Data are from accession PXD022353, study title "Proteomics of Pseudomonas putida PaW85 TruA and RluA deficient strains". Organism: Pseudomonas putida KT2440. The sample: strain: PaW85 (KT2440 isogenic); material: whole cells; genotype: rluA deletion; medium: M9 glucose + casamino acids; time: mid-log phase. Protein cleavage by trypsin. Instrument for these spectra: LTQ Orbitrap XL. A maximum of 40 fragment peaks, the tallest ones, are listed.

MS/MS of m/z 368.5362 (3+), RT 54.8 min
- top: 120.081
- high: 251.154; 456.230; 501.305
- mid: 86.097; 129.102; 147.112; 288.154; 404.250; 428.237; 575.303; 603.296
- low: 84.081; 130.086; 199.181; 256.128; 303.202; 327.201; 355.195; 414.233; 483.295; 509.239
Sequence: GRGGAGFPTGVK
Probability correct: 90%
Chemical formula: C48H78N16O14 | Theoretical neutral mass: 1102.5883 Da | Precursor mass error: -1.4 ppm | Taxon: Pseudomonas putida | Measured neutral mass: 1102.587 Da
Peak identities: 84.081 imm. K-NH3, 120.081 imm. F, 129.102 y1-H2O, 130.086 y1-NH3, 147.112 y1, 251.154 y5^2+, 256.128 internal PTG, 303.202 y3, 355.195 internal PTGV, 404.250 y4, 428.237 a6, 456.230 b6, 483.295 y5-H2O, 501.305 y5, 575.303 a7, 603.296 b7